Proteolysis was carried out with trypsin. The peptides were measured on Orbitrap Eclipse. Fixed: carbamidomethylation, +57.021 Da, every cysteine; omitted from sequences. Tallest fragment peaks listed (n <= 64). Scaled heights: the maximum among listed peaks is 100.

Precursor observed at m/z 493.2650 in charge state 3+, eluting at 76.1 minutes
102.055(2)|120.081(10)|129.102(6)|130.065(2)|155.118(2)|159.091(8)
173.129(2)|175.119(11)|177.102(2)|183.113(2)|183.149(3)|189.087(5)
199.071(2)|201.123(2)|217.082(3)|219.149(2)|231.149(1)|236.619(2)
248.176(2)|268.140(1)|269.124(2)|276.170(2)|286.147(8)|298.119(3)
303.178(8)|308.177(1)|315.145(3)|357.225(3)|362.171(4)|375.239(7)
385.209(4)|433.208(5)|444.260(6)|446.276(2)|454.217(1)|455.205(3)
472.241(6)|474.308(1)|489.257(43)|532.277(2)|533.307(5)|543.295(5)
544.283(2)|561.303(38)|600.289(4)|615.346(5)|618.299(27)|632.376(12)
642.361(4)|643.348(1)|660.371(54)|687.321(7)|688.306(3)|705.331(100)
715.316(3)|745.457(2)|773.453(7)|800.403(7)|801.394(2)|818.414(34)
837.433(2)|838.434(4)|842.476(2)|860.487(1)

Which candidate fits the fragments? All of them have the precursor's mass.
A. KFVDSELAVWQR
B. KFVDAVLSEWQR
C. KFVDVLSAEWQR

The answer is B, KFVDAVLSEWQR. b and y ions matched: 5 for A, 12 for B and 7 for C.

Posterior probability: 99%
Interpreted peaks: {"705.33": "y5", "660.37": "b6", "489.26": "y3", "561.30": "b5", "818.41": "y6", "618.30": "y4", "632.38": "a6", "175.12": "y1", "120.08": "imm. F", "159.09": "imm. W", "303.18": "y2", "375.24": "b3", "800.40": "y6-H2O", "687.32": "y5-H2O", "773.45": "b7", "533.31": "a5", "189.09": "internal-SE-CO", "433.21": "internal-FVDA", "543.30": "b5-H2O", "600.29": "y4-H2O", "385.21": "internal-VDAV", "642.36": "b6-H2O", "362.17": "internal-FVD", "357.23": "b3-H2O", "217.08": "internal-SE", "688.31": "y5-NH3", "315.15": "internal-WQ", "173.13": "internal-LS-CO", "201.12": "internal-LS", "801.39": "y6-NH3", "236.62": "y3-NH3^2", "248.18": "a2", "276.17": "b2", "842.48": "b8-H2O", "183.11": "internal-LS-H2O", "102.06": "imm. E", "199.07": "internal-SE-H2O", "745.46": "a7", "860.49": "b8", "643.35": "b6-NH3"}